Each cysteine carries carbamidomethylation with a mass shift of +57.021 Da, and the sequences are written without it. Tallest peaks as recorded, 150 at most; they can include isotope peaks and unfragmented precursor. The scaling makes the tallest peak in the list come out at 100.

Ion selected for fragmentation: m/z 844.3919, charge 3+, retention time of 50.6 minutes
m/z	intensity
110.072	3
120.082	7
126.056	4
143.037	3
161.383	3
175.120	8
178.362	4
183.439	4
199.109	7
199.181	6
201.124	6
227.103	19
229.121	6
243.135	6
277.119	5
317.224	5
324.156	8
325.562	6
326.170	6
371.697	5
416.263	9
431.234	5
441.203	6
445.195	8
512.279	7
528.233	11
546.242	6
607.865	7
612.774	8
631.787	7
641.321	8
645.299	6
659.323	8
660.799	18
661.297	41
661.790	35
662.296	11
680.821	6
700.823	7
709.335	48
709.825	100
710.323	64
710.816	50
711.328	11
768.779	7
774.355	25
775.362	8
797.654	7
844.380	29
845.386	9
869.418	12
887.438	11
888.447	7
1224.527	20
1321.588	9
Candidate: SDIETLDIPEPPPN(deam)SGYECQLR - strong, 85%
Modified residues: deamidation on N14; Precursor mass error: +0.2 ppm; Explained intensity: 55%; Taxon: Homo sapiens; Observed mass: 2530.154 Da
Peak labels: 175.12 (y1); 199.11 (int(PE-CO)); 201.12 (int(DI-CO)); 227.10 (int(PE)); 229.12 (int(DI)); 243.14 (int(IE)); 324.16 (int(PEP)); 326.17 (int(DIP)); 416.26 (y3); 445.20 (b4); 528.23 (b5-H2O); 546.24 (b5); 612.77 (y10++); 641.32 (b6-H2O); 659.32 (b6); 661.30 (y11++); 700.82 (y12-H2O++); 709.83 (y12++); 710.32 (y12++ M+1); 774.36 (b7); 775.36 (b7 M+1); 887.44 (b8); 888.45 (b8 M+1); 1224.53 (y10); 1321.59 (y11)

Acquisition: In terms of species, the sample is from Homo sapiens. The enzyme used for digestion was trypsin. The fragmentation method was HCD.